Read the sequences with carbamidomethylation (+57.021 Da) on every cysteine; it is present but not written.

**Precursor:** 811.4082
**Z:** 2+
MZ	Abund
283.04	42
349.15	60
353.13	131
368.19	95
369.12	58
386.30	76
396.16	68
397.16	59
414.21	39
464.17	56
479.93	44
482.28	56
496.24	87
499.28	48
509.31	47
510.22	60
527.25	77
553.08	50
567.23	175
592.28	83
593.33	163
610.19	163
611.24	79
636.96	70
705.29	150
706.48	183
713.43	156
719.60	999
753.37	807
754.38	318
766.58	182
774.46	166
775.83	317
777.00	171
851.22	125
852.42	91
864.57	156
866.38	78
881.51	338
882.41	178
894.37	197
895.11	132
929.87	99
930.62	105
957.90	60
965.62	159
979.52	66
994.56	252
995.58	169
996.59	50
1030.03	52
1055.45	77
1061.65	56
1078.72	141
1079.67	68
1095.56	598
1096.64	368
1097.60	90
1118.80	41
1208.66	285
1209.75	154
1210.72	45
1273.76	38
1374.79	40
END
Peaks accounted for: y3 +TTK at 349.15, y4 +M[+15.9949] at 496.24, y5 +A at 567.23, y7 +GE at 753.37, y8 +Q at 881.51, y9 +L at 994.56, y10 +T at 1095.56, y11 +L at 1208.66, b4 at 414.21, b5 +L at 527.25, b10 at 1055.45, b12 +AM[+15.9949] at 1273.76, b13 +T at 1374.79, y7-H2O^2 at 368.19, b3-H2O at 283.04, b4-H2O at 396.16, b5-H2O at 509.31, b5-NH3 at 510.22, a4 at 386.30, a5 at 499.28, a7 at 713.43, y7 iso1 at 754.38, y8 iso1 at 882.41, y9 iso1 at 995.58, y10 iso1 at 1096.64, y11 iso1 at 1209.75
Candidates:
1. EGNILTLQGEAM[+15.9949]TTK 99%
Mods: oxidation on M12 | Formula: C67H116N18O26S | Monoisotopic mass: 1620.8029 Da | Precursor error: -0.6 ppm | Explained intensity: 48% | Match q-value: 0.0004 | Observed mass: 1620.802 Da | Order not fixed by the main ion series: E1-I4, G9-E10, T14-K15

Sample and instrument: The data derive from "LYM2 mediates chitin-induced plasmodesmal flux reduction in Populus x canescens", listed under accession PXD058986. Organism: Populus tremula x Populus alba. Sample conditions: strain: INRA 717-1B4; material: leaf; extract: chitin bead affinity pull-down, SDS-PAGE gel slice in-gel tryptic digest. Digested with trypsin. For these measurements the instrument was LTQ Orbitrap Velos. The fragment scans are low resolution (about ±0.5 m/z).